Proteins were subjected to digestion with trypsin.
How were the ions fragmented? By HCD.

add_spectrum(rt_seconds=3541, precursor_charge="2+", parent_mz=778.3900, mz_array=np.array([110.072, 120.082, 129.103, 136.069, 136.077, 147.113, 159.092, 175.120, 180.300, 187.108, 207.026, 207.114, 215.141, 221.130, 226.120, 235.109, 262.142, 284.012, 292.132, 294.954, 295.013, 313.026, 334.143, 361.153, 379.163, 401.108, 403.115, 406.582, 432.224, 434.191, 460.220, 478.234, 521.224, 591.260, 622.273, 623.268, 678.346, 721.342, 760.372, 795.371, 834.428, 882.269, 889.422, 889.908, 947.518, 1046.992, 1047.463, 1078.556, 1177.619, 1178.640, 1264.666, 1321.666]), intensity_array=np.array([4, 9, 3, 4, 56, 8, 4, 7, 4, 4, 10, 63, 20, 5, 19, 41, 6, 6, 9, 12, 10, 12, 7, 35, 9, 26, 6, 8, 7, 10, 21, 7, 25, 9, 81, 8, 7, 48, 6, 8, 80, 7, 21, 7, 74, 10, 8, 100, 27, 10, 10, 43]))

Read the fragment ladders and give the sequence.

The precursor is at m/z 778.3900, its charge is 2+, and its neutral mass is 1554.765 Da.

y ladder (C-terminus first), start = water + proton (19.018):
y1 147.113: +128.095 = K
y2 262.142: +115.029 = D
y4 434.191: +172.049 = a gap that fits D + G (order open)
y5 521.224: +87.033 = S
y6 622.273: +101.049 = T
y7 721.342: +99.069 = V
y8 834.428: +113.086 = L/I
y9 947.518: +113.090 = L/I
y10 1078.556: +131.038 = M
y11 1177.619: +99.063 = V
y12 1264.666: +87.047 = S
MH+ minus the last y ion: 291.11 = a gap that fits Q + Y (order open)

b series, read from the N-terminus, beginning at a proton (1.007):
b2 235.109: +234.102 = a gap that fits A + Y, or F + S, or H + P (order open)
b3 292.132: +57.023 = G
b4 379.163: +87.031 = S
b5 478.234: +99.071 = V

These singly charged ions give only part of the sequence: (234.102 Da)GSVMLLVTS(172.049 Da)DK. L stands for leucine or isoleucine, which have the same mass.

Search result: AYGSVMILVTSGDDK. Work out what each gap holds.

AY weighs 234.100, for the gap of 234.102.
GD weighs 172.048, for the gap of 172.049.
The whole peptide comes to 1554.760 Da, against 1554.765 measured.

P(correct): 90%
Identified fragments:
y1-H2O 129.103
immonium Y 136.077
y1 147.113
int SV 187.108
a2 207.114
b2 235.109
y2 262.142
b3 292.132
b4-H2O 361.153
b4 379.163
y4 434.191
b5-H2O 460.220
b5 478.234
y5 521.224
b6-H2O 591.260
y6 622.273
y7 721.342
y8 834.428
y9 947.518
y10 1078.556
y11 1177.619
y12 1264.666
y13 1321.666